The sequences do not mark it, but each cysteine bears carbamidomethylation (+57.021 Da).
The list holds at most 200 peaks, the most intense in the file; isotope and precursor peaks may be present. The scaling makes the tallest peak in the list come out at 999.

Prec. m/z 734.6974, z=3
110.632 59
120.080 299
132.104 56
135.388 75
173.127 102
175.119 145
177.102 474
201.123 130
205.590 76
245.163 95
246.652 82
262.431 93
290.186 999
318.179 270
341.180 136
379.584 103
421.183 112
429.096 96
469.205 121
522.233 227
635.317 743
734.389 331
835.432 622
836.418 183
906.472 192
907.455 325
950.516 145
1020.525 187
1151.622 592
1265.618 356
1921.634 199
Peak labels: y1 +R = 175.119; y3 +MD = 421.183; y4 +T = 522.233; y5 +I = 635.317; y7 +TV = 835.432; y8 +A = 906.472; y11 +PDF = 1265.618; b4-H2O = 341.180; imm. F = 120.080
Best match: ASSLLSSGFSPDFATVITMDR, fairly confident, 90%
Modifications: none
Molecular formula: C96H152N24O33S
Monoisotopic mass: 2201.0674 Da
Error: +1.3 ppm
Share of listed intensity explained: 37%
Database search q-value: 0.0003
Stretches of unproven order: A1-S10, P11-F13, T15-V16, M19-D20

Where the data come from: Sample origin: Staphylococcus aureus. The proteins had been digested by trypsin. MS/MS acquired on Orbitrap Fusion Lumos.